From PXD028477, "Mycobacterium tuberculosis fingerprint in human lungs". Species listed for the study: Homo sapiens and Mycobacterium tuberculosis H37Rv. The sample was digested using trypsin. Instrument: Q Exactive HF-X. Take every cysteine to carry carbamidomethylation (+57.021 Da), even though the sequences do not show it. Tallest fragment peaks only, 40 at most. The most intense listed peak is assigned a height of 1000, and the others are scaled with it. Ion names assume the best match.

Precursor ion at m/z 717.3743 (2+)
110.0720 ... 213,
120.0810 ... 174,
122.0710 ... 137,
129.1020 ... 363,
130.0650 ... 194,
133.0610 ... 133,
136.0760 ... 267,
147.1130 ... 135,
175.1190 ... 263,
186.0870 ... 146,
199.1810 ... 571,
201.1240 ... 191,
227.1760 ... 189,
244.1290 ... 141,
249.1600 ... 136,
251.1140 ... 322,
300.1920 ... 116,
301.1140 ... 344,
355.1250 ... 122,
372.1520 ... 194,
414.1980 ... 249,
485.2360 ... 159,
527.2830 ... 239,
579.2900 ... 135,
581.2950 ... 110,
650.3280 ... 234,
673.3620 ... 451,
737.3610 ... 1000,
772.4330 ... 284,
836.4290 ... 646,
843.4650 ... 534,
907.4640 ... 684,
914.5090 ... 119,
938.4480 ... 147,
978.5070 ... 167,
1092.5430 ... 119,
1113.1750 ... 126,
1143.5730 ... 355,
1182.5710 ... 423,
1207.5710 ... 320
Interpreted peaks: 175.12 (y1) | 186.09 (internal NA) | 199.18 (a2) | 227.18 (b2) | 301.11 (internal DNA) | 372.15 (internal DNAA) | 414.20 (internal IDNA) | 527.28 (b5) | 579.29 (y5) | 581.30 (b6-17) | 650.33 (y6) | 673.36 (y7-64) | 737.36 (y7) | 772.43 (y8-64) | 836.43 (y8) | 843.47 (y9-64) | 907.46 (y9) | 914.51 (y10-64) | 978.51 (y10) | 1092.54 (y11) | 1143.57 (y12-64) | 1207.57 (y12)
Best match: IIDNAAVSAASM(+15.99)VR
P(correct): 99%
Monoisotopic mass: 1432.7344 Da
Precursor error: -0.3 ppm
Share of listed intensity explained: 68%
Bond coverage: 9 of 13
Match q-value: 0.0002
Source protein: 2-methylcitrate dehydratase (prpD, O06582)
Protein's organism: Mycobacterium tuberculosis
Measured neutral mass: 1432.734 Da